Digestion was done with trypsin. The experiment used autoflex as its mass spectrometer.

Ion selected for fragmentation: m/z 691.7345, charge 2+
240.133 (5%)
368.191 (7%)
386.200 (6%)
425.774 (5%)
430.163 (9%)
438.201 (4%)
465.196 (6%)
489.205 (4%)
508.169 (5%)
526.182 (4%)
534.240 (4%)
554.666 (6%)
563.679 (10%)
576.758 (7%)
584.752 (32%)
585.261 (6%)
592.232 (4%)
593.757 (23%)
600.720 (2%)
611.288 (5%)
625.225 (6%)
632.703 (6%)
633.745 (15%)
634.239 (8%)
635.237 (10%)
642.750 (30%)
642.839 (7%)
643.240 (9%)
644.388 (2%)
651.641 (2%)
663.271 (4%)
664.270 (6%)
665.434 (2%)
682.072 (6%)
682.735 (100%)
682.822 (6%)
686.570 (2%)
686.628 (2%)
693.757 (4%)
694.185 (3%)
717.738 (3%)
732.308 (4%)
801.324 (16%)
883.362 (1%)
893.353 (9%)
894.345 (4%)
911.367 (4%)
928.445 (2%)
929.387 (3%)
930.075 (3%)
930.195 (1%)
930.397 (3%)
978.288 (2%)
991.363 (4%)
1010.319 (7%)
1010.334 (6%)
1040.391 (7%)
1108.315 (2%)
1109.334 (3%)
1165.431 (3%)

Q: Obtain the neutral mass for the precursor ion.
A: The expression (m/z − 1.00728) × 2 evaluates to 1381.454 Da.

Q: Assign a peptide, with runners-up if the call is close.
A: EKQS[Phospho]S[Phospho]EEEEK
ID confidence: 99%
Alternatives: -

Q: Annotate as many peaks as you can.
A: 240.133 is b2-H2O | 368.191 is b3-H2O | 386.200 is b3 | 534.240 is y4 | 554.666 is y8-NH3 2+ | 642.750 is precursor-H3PO4 2+ | 663.271 is y5 | 682.735 is precursor-H2O 2+ | 732.308 is y6-H3PO4 | 978.288 is b7 | 1108.315 is y8-NH3

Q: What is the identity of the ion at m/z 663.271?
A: You are looking at y5 at m/z 663.271, which corresponds to the last 5 residues (EEEEK), charge 1+.